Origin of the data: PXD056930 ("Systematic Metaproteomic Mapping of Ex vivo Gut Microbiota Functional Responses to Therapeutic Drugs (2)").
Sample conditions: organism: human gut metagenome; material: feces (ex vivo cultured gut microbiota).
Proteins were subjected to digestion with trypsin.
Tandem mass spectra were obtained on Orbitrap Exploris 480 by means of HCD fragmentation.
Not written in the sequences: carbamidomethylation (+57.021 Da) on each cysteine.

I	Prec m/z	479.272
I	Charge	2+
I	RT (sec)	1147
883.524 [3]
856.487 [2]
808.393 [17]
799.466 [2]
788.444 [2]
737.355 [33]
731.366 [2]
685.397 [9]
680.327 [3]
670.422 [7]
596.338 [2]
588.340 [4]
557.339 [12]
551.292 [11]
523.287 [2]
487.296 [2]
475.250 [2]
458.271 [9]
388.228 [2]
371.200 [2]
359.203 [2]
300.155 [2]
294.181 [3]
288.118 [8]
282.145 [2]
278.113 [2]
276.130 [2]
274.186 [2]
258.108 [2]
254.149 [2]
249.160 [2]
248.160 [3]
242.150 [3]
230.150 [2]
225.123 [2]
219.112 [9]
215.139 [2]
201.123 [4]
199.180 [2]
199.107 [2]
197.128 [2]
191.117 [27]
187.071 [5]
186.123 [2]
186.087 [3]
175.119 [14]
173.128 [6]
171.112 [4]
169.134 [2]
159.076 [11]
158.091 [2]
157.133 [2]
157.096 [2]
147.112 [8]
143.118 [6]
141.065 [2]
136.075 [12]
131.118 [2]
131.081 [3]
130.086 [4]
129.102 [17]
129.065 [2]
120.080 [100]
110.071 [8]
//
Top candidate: TGEIVSPVR
Estimated confidence: 0.99
Lower-ranked matches: none
PTMs: none
Share of listed intensity explained: 17%
Cleavages seen: 7 of 8
Precursor neutral mass: 956.529 Da
Marked peaks: 131.081 is a2; 141.065 is b2-H2O; 158.091 is y1-NH3; 159.076 is b2; 175.119 is y1; 274.186 is y2; 288.118 is b3; 458.271 is y4; 557.339 is y5; 670.422 is y6; 799.466 is y7; 856.487 is y8
Looks chimeric with: FAGEYNVR, 2+, precursor 478.24. Ions: 219.112 is b2; 388.228 is y3; 551.292 is y4; 737.355 is y6; 808.393 is y7